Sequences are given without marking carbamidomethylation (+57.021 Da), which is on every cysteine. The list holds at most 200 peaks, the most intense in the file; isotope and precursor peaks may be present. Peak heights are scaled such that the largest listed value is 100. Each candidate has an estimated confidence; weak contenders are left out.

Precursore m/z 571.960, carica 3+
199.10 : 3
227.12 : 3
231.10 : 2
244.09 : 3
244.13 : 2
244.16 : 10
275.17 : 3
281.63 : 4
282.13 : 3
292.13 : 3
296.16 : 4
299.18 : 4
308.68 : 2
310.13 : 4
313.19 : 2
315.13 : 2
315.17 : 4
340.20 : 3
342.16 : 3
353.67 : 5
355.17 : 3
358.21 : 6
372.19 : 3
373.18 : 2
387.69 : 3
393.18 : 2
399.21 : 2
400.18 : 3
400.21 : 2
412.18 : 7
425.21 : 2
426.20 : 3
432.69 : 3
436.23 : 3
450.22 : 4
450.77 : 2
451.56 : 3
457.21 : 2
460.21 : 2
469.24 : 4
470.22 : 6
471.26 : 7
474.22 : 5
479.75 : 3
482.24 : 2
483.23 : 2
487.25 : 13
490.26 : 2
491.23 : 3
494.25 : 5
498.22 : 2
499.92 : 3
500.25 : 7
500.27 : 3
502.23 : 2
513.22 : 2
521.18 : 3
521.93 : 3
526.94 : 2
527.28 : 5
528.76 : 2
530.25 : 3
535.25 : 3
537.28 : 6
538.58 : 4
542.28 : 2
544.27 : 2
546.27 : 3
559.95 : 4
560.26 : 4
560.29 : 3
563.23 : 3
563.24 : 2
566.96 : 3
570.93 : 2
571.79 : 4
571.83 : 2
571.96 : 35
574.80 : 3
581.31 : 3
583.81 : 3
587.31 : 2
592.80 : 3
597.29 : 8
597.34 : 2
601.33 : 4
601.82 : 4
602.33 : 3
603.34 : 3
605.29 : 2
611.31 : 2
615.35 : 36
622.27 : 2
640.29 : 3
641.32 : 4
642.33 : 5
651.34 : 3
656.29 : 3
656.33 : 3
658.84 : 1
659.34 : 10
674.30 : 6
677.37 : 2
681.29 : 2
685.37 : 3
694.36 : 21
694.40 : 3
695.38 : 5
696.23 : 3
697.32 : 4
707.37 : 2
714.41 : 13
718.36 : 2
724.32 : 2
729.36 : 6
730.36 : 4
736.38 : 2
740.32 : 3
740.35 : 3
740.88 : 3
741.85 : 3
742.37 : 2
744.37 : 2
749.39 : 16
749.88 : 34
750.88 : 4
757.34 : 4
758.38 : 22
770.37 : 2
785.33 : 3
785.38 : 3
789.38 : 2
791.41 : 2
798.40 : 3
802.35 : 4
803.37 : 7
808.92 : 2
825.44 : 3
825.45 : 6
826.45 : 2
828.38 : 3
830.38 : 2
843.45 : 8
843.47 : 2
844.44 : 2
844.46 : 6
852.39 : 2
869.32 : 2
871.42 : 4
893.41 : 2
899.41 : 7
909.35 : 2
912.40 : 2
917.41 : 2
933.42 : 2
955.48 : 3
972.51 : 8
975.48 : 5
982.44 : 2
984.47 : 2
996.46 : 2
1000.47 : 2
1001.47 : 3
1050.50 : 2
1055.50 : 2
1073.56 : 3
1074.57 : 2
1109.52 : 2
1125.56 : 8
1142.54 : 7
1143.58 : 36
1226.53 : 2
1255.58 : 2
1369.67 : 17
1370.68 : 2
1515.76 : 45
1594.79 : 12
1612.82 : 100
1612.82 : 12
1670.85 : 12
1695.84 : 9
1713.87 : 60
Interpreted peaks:
- 244.16: y2
- 358.21: y3
- 487.25: y4
- 244.13: y4(2+)
- 615.35: y5
- 714.41: y6
- 843.45: y7
- 972.51: y8
- 1073.56: y9
- 537.28: y9(2+)
- 601.33: y10(2+)
- 658.84: y11(2+)
- 694.36: y12(2+)
- 1515.76: y13
- 758.38: y13(2+)
- 1612.82: y14
- 199.10: b2
- 513.22: b5
- 641.32: b6
- 742.37: b7
- 871.42: b8
- 1000.47: b9
- 340.20: y3-18
- 469.24: y4-18
- 470.22: y4-17
- 597.34: y5-18
- 825.45: y7-18
- 955.48: y8-17
- 528.76: y9-17(2+)
- 592.80: y10-17(2+)
- 749.39: y13-18(2+)
- 749.88: y13-17(2+)
- 1594.79: y14-18
- 798.40: y14-17(2+)
- 310.13: b3-17
- 982.44: b9-18
- 299.18: a3
- 571.96: precursor(3+)
- 1713.87: precursor
- 231.10: internal-TE
- 244.09: internal-EN
- 315.13: internal-QAD
- 315.17: internal-ADK
- 372.19: internal-KEN
- 412.18: internal-PQAD
- 826.45: y7-18 13C
- 844.46: y7 13C
- 1001.47: b9 13C
Proposed sequence: TPQADKTEEVKENPK
Confidence in the match: 99%
Elemental formula: C72H120N20O28
Intensity explained: 53%
Backbone bonds with an ion: 13 of 14
Protein match: WD repeat and HMG-box DNA-binding protein 1 (Wdhd1, P59328)
Measured neutral mass: 1712.858 Da

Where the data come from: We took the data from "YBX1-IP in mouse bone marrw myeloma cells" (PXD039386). The sample was taken from Mus musculus. Cell lysis, YBX1 immunoprecipitation, SDS-PAGE, in-gel reduction (DTT), alkylation (iodoacetamide) and trypsin digestion, peptide extraction with acetonitrile/formic acid; LC-MS/MS on Q Exactive HF. The sample: material: bone marrow myeloma cells; treatment: immunoprecipitation with anti-YBX1 antibody; extract: YBX1 immunoprecipitate, in-gel trypsin digest. The protease here was trypsin. The fragmentation method was CID, and the measurements were made on Q Exactive HF.